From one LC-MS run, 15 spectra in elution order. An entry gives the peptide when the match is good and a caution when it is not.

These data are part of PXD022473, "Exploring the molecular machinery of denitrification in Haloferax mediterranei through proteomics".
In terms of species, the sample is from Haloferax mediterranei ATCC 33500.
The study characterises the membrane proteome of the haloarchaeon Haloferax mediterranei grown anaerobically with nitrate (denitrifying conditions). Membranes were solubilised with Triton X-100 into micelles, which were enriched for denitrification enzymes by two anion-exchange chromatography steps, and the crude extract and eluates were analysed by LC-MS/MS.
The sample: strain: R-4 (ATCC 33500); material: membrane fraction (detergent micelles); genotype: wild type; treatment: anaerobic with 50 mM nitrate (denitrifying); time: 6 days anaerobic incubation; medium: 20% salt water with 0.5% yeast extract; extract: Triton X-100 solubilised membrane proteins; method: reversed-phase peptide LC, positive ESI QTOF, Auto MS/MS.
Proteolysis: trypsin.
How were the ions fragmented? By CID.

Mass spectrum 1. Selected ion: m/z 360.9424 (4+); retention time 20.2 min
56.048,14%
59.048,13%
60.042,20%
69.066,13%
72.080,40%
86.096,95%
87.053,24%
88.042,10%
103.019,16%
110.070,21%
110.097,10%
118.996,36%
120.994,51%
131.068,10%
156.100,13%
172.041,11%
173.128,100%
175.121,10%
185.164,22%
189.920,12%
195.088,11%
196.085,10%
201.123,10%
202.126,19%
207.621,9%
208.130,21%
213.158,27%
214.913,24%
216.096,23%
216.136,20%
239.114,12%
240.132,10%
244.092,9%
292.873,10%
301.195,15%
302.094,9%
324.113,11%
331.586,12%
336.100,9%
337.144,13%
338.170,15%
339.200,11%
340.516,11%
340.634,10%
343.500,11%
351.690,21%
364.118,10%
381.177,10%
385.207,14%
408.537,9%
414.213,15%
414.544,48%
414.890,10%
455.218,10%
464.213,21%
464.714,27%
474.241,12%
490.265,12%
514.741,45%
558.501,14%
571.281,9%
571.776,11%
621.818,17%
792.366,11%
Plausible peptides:
* SIVLTHDEDQKR - confident
Mass error: +2.5 ppm | Intensity explained: 35% | Precursor neutral mass: 1439.740 Da
Explained peaks: 175.121: y1+, 216.136: y3++, 338.170: y5++, 464.213: y7++, 514.741: y8++, 343.500: y8+++, 571.281: y9++, 414.213: y10+++, 201.123: b2+, 455.218: y7-H2O++, 173.128: a2+, 72.080: immonium V, 86.096: immonium L/I, 110.070: immonium H

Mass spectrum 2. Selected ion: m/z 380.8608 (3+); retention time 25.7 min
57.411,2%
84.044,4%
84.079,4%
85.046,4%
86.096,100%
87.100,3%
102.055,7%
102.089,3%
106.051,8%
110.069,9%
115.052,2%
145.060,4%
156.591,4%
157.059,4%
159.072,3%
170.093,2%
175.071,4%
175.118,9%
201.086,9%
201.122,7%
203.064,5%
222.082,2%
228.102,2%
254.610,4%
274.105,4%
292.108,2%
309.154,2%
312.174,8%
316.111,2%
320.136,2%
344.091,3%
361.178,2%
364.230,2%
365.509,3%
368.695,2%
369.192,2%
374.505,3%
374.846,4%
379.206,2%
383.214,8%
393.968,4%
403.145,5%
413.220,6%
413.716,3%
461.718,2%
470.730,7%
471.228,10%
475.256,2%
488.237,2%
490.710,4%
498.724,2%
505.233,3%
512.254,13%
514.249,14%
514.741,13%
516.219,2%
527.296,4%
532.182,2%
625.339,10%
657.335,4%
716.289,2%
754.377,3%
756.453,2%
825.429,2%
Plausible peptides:
* LSDAELEAHR - confident
Mass error: +3.0 ppm | Intensity explained: 66% | Precursor neutral mass: 1139.561 Da
Explained peaks: 175.118: y1+, 312.174: y2+, 156.591: y2++, 383.214: y3+, 512.254: y4+, 625.339: y5+, 754.377: y6+, 825.429: y7+, 413.220: y7++, 470.730: y8++, 514.249: y9++, 201.122: b2+, 516.219: b5+, 368.695: y6-H2O++, 461.718: y8-H2O++, 505.233: y9-H2O++, 175.071: internal SD-CO, 201.086: internal AE, 203.064: internal SD, 274.105: internal SDA, 316.111: internal DAE, 403.145: internal SDAE, 84.044: immonium E-H2O, 86.096: immonium L/I, 102.055: immonium E, 110.069: immonium H, 87.100: immonium L/I isotope

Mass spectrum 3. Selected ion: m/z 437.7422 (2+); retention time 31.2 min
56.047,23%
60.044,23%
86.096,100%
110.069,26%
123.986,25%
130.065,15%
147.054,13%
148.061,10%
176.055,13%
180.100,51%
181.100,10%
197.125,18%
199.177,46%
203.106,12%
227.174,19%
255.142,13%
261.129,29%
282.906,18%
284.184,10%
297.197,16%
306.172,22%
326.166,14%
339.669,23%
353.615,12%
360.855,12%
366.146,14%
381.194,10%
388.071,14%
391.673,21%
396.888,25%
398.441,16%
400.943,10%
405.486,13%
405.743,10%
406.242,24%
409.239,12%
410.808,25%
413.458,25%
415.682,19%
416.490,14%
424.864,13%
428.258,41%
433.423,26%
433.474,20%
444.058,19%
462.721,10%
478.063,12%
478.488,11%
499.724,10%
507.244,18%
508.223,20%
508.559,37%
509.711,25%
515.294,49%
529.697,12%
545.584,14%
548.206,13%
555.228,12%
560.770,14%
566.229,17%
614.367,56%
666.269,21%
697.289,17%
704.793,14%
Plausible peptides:
* LM[Oxidation]VSPVGR - fairly confident
Mass error: -5.0 ppm | Intensity explained: 23% | Precursor neutral mass: 873.470 Da
Explained peaks: 428.258: y4+, 515.294: y5+, 614.367: y6+, 261.129: b2+, 405.743: parent-CH4SO++, 60.044: immonium S, 86.096: immonium L/I

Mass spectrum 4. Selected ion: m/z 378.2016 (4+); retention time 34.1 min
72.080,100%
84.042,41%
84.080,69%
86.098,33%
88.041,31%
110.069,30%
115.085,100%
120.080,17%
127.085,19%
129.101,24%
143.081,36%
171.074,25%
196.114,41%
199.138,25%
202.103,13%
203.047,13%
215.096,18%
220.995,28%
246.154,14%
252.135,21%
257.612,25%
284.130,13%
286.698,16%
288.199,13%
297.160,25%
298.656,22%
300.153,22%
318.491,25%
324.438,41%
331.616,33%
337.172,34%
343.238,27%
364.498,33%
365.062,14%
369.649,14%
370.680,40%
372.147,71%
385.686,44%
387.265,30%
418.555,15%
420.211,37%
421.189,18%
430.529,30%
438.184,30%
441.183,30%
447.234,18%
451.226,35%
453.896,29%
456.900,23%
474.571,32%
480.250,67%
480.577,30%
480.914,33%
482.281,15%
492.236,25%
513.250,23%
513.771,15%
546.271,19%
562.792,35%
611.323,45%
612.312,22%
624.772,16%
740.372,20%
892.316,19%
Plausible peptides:
* AADKVDAVEEHLGR - fairly confident
Mass error: +12.5 ppm | Intensity explained: 33% | Precursor neutral mass: 1508.777 Da
Explained peaks: 482.281: y4+, 611.323: y5+, 740.372: y6+, 513.250: y9++, 562.792: y10++, 480.250: y13+++, 143.081: b2+, 297.160: y5-H2O++, 447.234: y8-NH3++, 115.085: a2+, 300.153: internal AVE, 72.080: immonium V, 84.080: immonium K-NH3, 86.098: immonium L/I, 110.069: immonium H

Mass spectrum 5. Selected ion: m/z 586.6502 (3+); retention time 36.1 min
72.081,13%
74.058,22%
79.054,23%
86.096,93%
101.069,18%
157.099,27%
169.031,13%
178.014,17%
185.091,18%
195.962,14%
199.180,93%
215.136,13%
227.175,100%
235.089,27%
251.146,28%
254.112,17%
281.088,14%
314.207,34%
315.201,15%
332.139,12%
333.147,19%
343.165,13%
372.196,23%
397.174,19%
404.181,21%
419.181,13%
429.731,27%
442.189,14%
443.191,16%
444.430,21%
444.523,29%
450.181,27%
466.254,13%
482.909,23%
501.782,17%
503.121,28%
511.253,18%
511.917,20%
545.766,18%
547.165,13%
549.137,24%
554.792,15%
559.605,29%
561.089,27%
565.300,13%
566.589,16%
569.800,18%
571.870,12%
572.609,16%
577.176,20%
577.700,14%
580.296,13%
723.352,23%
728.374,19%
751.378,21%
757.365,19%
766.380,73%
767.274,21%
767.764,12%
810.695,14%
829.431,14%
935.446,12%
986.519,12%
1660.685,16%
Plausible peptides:
* LISPSAVHHIDKQPSE - fairly confident
Mass error: +10.2 ppm | Intensity explained: 36% | Precursor neutral mass: 1756.929 Da
Explained peaks: 235.089: y2+, 545.766: y9++, 766.380: y14++, 511.253: y14+++, 227.175: b2+, 314.207: b3+, 442.189: y4-H2O+, 343.165: y6-H2O++, 935.446: y8-H2O+, 757.365: y14-H2O++, 199.180: a2+, 72.081: immonium V, 86.096: immonium L/I

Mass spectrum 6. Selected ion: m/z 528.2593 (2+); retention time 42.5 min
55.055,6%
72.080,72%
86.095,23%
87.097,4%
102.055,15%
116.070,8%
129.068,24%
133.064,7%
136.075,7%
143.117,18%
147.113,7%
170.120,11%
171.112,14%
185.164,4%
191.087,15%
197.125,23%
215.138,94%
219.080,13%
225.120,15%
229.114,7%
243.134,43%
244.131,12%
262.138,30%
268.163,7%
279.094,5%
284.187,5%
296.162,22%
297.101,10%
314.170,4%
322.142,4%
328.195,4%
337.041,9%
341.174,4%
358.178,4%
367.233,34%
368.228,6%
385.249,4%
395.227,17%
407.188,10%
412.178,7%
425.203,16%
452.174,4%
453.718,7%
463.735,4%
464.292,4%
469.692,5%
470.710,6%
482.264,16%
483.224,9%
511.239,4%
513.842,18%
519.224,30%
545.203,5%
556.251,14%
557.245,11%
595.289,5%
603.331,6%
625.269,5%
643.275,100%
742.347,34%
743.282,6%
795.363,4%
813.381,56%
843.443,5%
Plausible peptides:
* EIAVSMYDK - confident
Mass error: +3.4 ppm | Intensity explained: 69% | Precursor neutral mass: 1054.504 Da
Explained peaks: 147.113: y1+, 262.138: y2+, 425.203: y3+, 556.251: y4+, 643.275: y5+, 322.142: y5++, 742.347: y6+, 813.381: y7+, 407.188: y7++, 463.735: y8++, 243.134: b2+, 314.170: b3+, 244.131: y2-H2O+, 625.269: y5-H2O+, 795.363: y7-H2O+, 225.120: b2-H2O+, 296.162: b3-H2O+, 395.227: b4-H2O+, 482.264: b5-H2O+, 102.055: a1+, 215.138: a2+, 143.117: internal AV-CO, 171.112: internal AV, 191.087: internal SM-CO, 219.080: internal SM, 72.080: immonium V, 86.095: immonium L/I, 136.075: immonium Y, 87.097: immonium L/I isotope

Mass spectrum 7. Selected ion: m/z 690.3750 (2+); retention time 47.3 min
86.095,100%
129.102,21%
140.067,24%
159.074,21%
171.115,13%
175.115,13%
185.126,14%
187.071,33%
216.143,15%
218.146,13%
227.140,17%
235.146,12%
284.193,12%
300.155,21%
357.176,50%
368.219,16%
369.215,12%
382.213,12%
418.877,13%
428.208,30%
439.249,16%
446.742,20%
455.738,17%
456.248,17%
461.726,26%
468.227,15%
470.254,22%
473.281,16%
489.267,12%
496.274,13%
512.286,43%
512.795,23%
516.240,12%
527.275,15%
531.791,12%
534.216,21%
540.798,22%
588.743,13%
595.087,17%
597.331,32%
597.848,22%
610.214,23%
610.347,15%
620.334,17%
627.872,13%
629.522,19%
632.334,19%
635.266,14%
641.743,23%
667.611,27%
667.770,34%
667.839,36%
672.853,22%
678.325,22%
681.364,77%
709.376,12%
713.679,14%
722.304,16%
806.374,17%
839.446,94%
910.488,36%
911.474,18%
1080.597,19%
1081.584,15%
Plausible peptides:
* DAIGIAGTAHNALR - confident
Mass error: +2.7 ppm | Intensity explained: 39% | Precursor neutral mass: 1378.735 Da
Explained peaks: 473.281: y4+, 839.446: y8+, 910.488: y9+, 512.286: y10++, 1080.597: y11+, 540.798: y11++, 187.071: b2+, 300.155: b3+, 357.176: b4+, 446.742: y9-H2O++, 531.791: y11-H2O++, 159.074: a2+, 681.364: parent-H2O++, 284.193: internal IGI, 86.095: immonium L/I

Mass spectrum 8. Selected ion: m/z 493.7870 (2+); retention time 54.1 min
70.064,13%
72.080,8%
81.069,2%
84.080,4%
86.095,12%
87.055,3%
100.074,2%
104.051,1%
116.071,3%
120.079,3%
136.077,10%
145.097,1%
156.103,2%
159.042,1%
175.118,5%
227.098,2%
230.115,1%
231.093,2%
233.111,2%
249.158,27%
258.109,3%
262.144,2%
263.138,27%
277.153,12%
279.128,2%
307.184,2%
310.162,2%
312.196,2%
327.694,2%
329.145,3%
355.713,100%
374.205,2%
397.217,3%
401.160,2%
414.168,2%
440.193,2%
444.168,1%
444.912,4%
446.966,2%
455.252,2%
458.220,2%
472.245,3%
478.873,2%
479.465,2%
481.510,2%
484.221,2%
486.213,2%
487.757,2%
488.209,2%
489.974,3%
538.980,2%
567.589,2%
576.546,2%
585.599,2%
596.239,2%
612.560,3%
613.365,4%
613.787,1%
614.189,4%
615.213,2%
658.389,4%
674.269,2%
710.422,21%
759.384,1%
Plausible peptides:
* YLPPEVLR - leaning
Precursor neutral mass: 985.559 Da
Explained peaks: 175.118: y1+, 613.365: y5+, 307.184: y5++, 710.422: y6+, 355.713: y6++, 277.153: b2+, 374.205: b3+, 249.158: a2+, 70.064: immonium P, 72.080: immonium V, 86.095: immonium L/I, 136.077: immonium Y

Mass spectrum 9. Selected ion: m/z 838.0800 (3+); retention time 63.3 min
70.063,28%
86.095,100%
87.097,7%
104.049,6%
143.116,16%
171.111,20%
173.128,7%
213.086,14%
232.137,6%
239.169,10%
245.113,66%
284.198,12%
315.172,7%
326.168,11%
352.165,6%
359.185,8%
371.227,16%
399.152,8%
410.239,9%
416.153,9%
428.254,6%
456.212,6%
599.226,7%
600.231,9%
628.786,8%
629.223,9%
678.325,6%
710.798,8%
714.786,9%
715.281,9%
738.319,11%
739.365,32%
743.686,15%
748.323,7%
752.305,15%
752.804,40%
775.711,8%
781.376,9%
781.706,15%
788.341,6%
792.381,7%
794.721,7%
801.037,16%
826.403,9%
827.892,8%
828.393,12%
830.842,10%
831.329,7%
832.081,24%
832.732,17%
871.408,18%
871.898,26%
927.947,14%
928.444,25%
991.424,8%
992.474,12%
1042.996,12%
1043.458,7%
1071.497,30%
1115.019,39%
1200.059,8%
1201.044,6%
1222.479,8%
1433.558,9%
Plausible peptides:
* LGLSGTELSAQTVTYHDPC[Carbamidomethyl]HLGR - confident
Mass error: +0.2 ppm | Intensity explained: 56% | Precursor neutral mass: 2511.218 Da
Explained peaks: 232.137: y2+, 739.365: y6+, 792.381: y13++, 827.892: y14++, 871.408: y15++, 927.947: y16++, 992.474: y17++, 1042.996: y18++, 1071.497: y19++, 1115.019: y20++, 743.686: y20+++, 781.376: y21+++, 1200.059: y22++, 171.111: b2+, 284.198: b3+, 371.227: b4+, 428.254: b5+, 410.239: b5-H2O+, 143.116: a2+, 832.081: parent-H2O+++, 213.086: internal DP, 416.153: internal YHD, 70.063: immonium P, 86.095: immonium L/I, 87.097: immonium L/I isotope, 781.706: y21+++ isotope, 828.393: y14++ isotope, 928.444: y16++ isotope

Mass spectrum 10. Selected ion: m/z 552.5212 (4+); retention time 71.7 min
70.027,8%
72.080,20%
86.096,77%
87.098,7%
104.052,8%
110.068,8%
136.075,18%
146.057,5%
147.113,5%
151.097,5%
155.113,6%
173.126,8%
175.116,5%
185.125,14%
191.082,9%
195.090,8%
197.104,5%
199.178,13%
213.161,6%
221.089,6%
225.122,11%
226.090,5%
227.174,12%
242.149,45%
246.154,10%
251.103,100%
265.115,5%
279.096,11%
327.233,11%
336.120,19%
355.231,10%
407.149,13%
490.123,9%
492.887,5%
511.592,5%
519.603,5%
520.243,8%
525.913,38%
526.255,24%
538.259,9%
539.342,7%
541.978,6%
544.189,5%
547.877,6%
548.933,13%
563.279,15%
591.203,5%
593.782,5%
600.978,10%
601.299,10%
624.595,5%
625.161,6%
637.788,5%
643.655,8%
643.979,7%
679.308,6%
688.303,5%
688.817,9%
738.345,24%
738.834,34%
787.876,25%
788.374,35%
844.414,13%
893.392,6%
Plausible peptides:
* DYGALIVTTSHGVMSHYEAR - confident
Mass error: +3.6 ppm | Intensity explained: 59% | Precursor neutral mass: 2206.056 Da
Explained peaks: 175.116: y1+, 246.154: y2+, 538.259: y4+, 893.392: y7+, 593.782: y10++, 738.345: y13++, 787.876: y14++, 844.414: y15++, 563.279: y15+++, 600.978: y16+++, 643.655: y18+++, 279.096: b2+, 336.120: b3+, 407.149: b4+, 520.243: b5+, 679.308: y12-NH3++, 251.103: a2+, 213.161: internal IV, 227.174: internal LI, 242.149: internal GAL, 72.080: immonium V, 86.096: immonium L/I, 104.052: immonium M, 136.075: immonium Y, 87.098: immonium L/I isotope, 788.374: y14++ isotope

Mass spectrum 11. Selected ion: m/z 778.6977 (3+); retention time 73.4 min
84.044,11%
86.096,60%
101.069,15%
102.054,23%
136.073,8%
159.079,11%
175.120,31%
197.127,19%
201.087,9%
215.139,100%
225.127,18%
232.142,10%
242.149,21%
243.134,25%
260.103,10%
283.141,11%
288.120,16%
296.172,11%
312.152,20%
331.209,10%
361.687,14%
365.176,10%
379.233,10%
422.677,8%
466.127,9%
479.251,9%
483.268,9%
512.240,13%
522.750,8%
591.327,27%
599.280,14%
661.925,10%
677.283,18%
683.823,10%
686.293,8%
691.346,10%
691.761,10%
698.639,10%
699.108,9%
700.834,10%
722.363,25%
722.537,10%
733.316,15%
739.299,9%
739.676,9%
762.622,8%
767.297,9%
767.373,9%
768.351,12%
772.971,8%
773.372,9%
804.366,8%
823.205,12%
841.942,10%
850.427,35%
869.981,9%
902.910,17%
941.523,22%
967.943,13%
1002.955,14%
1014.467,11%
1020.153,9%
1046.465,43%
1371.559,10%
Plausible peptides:
* ELSAEYDRDYEIQMLM[Oxidation]GVR - confident
Mass error: +1.9 ppm | Intensity explained: 60% | Precursor neutral mass: 2333.071 Da
Explained peaks: 175.120: y1+, 331.209: y3+, 591.327: y5+, 296.172: y5++, 722.363: y6+, 361.687: y6++, 850.427: y7+, 902.910: y14++, 1002.955: y16++, 1046.465: y17++, 243.134: b2+, 1371.559: b11+, 686.293: b11++, 225.127: b2-H2O+, 312.152: b3-H2O+, 512.240: b5-H2O+, 677.283: b11-H2O++, 102.054: a1+, 215.139: a2+, 201.087: internal AE, 242.149: internal IQ, 288.120: internal SAE, 84.044: immonium E-H2O, 86.096: immonium L/I, 101.069: immonium Q, 136.073: immonium Y

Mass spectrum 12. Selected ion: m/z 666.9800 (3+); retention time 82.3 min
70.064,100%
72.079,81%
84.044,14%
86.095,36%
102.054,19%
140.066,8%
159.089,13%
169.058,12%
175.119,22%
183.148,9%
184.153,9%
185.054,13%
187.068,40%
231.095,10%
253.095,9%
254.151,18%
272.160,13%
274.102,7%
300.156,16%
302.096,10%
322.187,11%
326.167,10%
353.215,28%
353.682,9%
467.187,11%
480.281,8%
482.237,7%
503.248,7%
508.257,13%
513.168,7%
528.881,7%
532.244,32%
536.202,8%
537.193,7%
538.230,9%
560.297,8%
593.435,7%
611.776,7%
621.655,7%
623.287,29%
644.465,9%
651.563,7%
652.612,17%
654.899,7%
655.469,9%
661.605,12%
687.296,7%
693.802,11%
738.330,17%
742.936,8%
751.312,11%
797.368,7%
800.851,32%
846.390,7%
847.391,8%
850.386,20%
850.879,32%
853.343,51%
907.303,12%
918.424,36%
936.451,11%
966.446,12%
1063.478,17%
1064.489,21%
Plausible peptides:
* EGLVVDHDAPLDDDWFR - confident
Mass error: +3.1 ppm | Intensity explained: 67% | Precursor neutral mass: 1997.918 Da
Explained peaks: 175.119: y1+, 322.187: y2+, 508.257: y3+, 623.287: y4+, 738.330: y5+, 853.343: y6+, 966.446: y7+, 1063.478: y8+, 532.244: y8++, 693.802: y11++, 751.312: y12++, 800.851: y13++, 850.386: y14++, 187.068: b2+, 300.156: b3+, 936.451: b9+, 169.058: b2-H2O+, 480.281: b5-H2O+, 847.391: b8-H2O+, 918.424: b9-H2O+, 102.054: a1+, 272.160: a3+, 326.167: internal PLD, 467.187: internal VDHD, 70.064: immonium P, 72.079: immonium V, 84.044: immonium E-H2O, 86.095: immonium L/I, 1064.489: y8+ isotope

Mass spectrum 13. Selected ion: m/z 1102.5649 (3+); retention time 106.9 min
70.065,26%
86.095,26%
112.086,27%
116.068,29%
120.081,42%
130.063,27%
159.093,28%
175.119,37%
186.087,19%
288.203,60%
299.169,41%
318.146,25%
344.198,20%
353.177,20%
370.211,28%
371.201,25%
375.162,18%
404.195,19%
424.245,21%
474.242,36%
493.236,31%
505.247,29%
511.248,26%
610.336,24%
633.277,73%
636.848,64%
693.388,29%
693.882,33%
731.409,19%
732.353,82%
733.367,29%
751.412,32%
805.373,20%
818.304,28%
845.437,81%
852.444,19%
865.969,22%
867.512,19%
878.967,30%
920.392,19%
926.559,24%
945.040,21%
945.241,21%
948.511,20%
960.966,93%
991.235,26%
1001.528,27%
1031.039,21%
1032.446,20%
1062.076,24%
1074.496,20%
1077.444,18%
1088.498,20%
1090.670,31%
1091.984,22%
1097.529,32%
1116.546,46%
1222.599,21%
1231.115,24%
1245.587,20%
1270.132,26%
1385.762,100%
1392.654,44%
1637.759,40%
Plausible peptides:
* ALNAWVLPHQAAIPSVSSAFEDGVIVDDDLR - fairly confident
Mass error: +0.0 ppm | Intensity explained: 59% | Precursor neutral mass: 3304.673 Da
Explained peaks: 175.119: y1+, 288.203: y2+, 633.277: y5+, 732.353: y6+, 845.437: y7+, 1001.528: y9+, 1116.546: y10+, 1245.587: y11+, 1392.654: y12+, 1637.759: y15+, 960.966: y18++, 299.169: b3+, 370.211: b4+, 636.848: b12++, 1385.762: b13+, 693.388: b13++, 1031.039: b20++, 1231.115: b24++, 353.177: b4-NH3+, 751.412: b7-NH3+, 948.511: b19-H2O++, 1222.599: b24-NH3++, 186.087: internal NA, 505.247: internal PHQAA, 70.065: immonium P, 86.095: immonium L/I, 112.086: immonium R-NH3, 120.081: immonium F, 159.093: immonium W

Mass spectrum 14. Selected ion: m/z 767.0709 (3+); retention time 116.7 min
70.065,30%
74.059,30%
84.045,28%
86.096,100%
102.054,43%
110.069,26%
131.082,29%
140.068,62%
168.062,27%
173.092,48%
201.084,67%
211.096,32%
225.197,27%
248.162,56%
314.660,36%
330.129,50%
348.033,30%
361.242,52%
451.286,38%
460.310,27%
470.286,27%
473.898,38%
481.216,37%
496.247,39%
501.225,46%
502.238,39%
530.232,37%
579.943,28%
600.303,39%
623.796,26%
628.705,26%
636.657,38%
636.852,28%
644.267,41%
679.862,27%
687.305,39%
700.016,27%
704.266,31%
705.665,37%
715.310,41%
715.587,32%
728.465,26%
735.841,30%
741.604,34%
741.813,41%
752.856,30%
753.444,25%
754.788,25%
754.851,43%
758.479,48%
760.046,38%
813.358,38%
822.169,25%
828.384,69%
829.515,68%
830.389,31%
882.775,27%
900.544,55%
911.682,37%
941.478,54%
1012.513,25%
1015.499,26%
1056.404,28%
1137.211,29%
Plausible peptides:
* AEEWQAIISAGDGAAAALNVLTK - confident
Mass error: +2.3 ppm | Intensity explained: 39% | Precursor neutral mass: 2298.191 Da
Explained peaks: 74.059: y1++, 248.162: y2+, 361.242: y3+, 460.310: y4+, 758.479: y7+, 829.515: y8+, 900.544: y9+, 679.862: y15++, 201.084: b2+, 330.129: b3+, 644.267: b5+, 715.310: b6+, 828.384: b7+, 941.478: b8+, 173.092: a2+, 687.305: a6+, 84.045: immonium E-H2O, 86.096: immonium L/I, 102.054: immonium E

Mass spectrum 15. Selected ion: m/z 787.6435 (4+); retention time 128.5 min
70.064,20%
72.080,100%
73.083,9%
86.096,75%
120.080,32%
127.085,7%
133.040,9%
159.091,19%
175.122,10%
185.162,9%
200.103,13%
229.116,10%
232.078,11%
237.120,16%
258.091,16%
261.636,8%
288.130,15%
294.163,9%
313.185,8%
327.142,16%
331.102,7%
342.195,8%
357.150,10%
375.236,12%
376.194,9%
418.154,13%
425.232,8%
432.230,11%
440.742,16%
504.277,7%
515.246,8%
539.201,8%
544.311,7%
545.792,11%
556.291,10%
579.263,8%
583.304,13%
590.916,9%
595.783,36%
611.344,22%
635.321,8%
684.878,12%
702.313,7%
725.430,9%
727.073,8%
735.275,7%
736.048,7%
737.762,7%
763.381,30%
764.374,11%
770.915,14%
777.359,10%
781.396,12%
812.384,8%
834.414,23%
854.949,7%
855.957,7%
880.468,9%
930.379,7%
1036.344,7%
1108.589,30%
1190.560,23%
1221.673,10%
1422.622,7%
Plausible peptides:
* VPVEGTPTVLDLFATWC[Carbamidomethyl]APC[Carbamidomethyl]VAQMESLR - fairly confident
Mass error: +6.7 ppm | Intensity explained: 59% | Precursor neutral mass: 3146.545 Da
Explained peaks: 175.122: y1+, 375.236: y3+, 504.277: y4+, 635.321: y5+, 763.381: y6+, 834.414: y7+, 1190.560: y10+, 595.783: y10++, 425.232: b4+, 583.304: b6+, 781.396: b8+, 880.468: b9+, 1108.589: b11+, 1221.673: b12+, 702.313: y12-H2O++, 200.103: internal AQ, 229.116: internal VE, 258.091: internal PC[Carbamidomethyl], 418.154: internal WC[Carbamidomethyl]A, 70.064: immonium P, 72.080: immonium V, 86.096: immonium L/I, 120.080: immonium F, 159.091: immonium W, 73.083: immonium V isotope